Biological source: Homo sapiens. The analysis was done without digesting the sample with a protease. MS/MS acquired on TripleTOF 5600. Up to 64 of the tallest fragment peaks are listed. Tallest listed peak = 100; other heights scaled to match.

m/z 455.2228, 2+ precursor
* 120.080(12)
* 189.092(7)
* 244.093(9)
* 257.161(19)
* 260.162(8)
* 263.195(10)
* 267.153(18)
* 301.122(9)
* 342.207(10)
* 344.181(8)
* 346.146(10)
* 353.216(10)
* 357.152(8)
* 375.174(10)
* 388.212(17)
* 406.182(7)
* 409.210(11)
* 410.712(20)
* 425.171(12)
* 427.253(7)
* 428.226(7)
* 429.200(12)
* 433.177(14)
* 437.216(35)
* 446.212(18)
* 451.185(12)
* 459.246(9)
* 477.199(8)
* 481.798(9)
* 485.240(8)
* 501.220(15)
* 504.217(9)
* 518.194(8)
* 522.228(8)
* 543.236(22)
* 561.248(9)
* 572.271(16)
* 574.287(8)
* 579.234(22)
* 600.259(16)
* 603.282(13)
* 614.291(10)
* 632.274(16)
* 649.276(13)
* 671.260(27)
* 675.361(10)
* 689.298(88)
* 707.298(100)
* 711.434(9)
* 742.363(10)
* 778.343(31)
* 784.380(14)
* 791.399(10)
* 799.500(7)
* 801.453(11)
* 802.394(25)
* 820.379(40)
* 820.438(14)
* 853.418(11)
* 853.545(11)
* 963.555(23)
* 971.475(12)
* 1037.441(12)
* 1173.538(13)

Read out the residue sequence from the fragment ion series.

The precursor ion (m/z 455.2228, charge 2+) has a neutral mass of 908.431 Da.

Starting from water plus a proton (19.018), the y series reads from the C-terminus:
y? 260.162: +241.144 = a gap (could be L/I + Q, in either order)
y? 388.212: +128.050 = a gap (could be Q, or A + G, in either order)
y? 459.246: +71.034 = A
y? 574.287: +115.041 = D
From the last y ion up to MH+: 335.15 = a stretch of undetermined residues

b-ion series, N-terminus onward, starting at 1.007 (a proton):
b2 189.092: +188.085 = a gap (could be S + T, in either order)
b4 451.185: +262.093 = a gap (could be D + F, or M + M, in either order)
b5 522.228: +71.043 = A
b6 579.234: +57.006 = G
b? 707.298: +128.064 = a gap (could be Q, or A + G, in either order)
b? 820.379: +113.081 = L/I
Last b ion to MH+ minus water: 71.05 = A

The complement of y 574.287 lies 147.07 from b 189.092: F
The complement of y 260.162 lies 71.05 from b 579.234: A
The complement of y 260.162 lies 57.01 from b 707.298: G

From these steps alone: [188.085 Da]FDAGAGLA. Read L as L or I.

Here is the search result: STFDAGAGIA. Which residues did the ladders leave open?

188.085 = ST (calculated 188.080)
The whole peptide comes to 908.424 Da, against 908.431 measured.

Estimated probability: 99%
Assignments: 120.080 is imm(F) | 189.092 is b2 | 244.093 is int DAG | 260.162 is y3 | 388.212 is y5 | 433.177 is b4-18 | 446.212 is prec-18^2 | 451.185 is b4 | 459.246 is y6 | 504.217 is b5-18 | 522.228 is b5 | 561.248 is b6-18 | 574.287 is y7 | 579.234 is b6 | 632.274 is b7-18 | 689.298 is b8-18 | 707.298 is b8 | 802.394 is b9-18 | 820.379 is b9